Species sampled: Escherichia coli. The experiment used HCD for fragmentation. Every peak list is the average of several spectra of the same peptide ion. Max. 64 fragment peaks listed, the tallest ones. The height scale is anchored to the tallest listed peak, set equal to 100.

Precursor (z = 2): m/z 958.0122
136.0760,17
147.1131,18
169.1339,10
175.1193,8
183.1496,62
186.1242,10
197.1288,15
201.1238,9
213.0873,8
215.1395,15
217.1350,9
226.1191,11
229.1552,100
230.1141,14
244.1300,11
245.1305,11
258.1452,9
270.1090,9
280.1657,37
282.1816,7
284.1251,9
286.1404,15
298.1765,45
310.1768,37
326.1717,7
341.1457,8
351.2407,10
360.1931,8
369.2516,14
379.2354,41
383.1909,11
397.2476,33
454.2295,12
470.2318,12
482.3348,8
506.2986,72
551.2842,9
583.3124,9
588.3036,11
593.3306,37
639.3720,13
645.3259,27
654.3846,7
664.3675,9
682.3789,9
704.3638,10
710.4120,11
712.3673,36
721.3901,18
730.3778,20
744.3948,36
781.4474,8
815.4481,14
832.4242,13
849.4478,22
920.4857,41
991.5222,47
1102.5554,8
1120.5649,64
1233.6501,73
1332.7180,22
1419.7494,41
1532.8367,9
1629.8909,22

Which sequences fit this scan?
DGIPLSVIEAAQQSPVYK - almost certain, 99%

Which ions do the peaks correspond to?
147.1131: y1, 310.1768: y2, 506.2986: y4, 593.3306: y5, 721.3901: y6, 849.4478: y7, 920.4857: y8, 991.5222: y9, 1120.5649: y10, 1233.6501: y11, 1332.7180: y12, 1419.7494: y13, 1532.8367: y14, 1629.8909: y15, 815.4481: y15(2+), 286.1404: b3, 383.1909: b4, 583.3124: b6, 682.3789: b7, 704.3638: y6-NH3, 832.4242: y7-NH3, 1102.5554: y10-H2O, 664.3675: b7-H2O, 258.1452: a3, 654.3846: a7, 169.1339: internal PV-CO, 197.1288: internal PV, 201.1238: internal LS, 280.1657: internal PLS-H2O, 298.1765: internal PLS, 360.1931: internal PVY, 397.2476: internal PLSV, 639.3720: internal PLSVIE, 136.0760: imm Y

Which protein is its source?
Respiratory nitrate reductase 1 beta chain (narH, P11349), residues 315 to 332.

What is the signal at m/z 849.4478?
m/z 849.4478 is due to y7, that is, the last 7 residues (QQSPVYK), charge 1+.